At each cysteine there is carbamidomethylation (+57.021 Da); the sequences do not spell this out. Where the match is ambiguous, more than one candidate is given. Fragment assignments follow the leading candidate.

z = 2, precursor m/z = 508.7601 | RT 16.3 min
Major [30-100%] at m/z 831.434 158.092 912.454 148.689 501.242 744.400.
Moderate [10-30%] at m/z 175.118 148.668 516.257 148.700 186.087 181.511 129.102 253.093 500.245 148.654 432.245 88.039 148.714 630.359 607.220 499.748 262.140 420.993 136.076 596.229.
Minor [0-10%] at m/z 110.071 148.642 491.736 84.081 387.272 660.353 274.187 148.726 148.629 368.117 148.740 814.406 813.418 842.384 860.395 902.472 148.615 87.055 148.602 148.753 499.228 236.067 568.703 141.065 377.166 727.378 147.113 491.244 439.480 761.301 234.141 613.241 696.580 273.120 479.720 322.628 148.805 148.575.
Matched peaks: 175.118: y1 +R, 274.187: y2 +V, 387.272: y3 +L, 630.359: y5 +NE, 744.400: y6 +N, 831.434: y7 +S, 902.472: y8 +A, 186.087: b2 +NA, 273.120: b3 +S, 727.378: y6-NH3, 813.418: y7-H2O, 814.406: y7-NH3, 87.055: a1, 158.092: a2, 499.748: prec-H2O++, 500.245: prec-NH3++
Sequence: NASNNELVR (high)
Molecular formula: C40H69N15O16
Mass error: +1.0 ppm
Explained intensity: 38%
From protein: Small ribosomal subunit protein eS8 (RPS8, P62241)
Protein positions: 84-92
Organism: Homo sapiens

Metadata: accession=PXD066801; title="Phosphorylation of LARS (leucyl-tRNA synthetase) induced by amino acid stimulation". Origin (species): Homo sapiens. The sample: strain: HEK293T; material: cells; genotype: overexpression of FLAG-tagged LARS; extract: anti-FLAG affinity purification, in-gel digest of LARS band. Enzymatic digestion was performed using trypsin. What were the spectra measured on? Orbitrap Eclipse.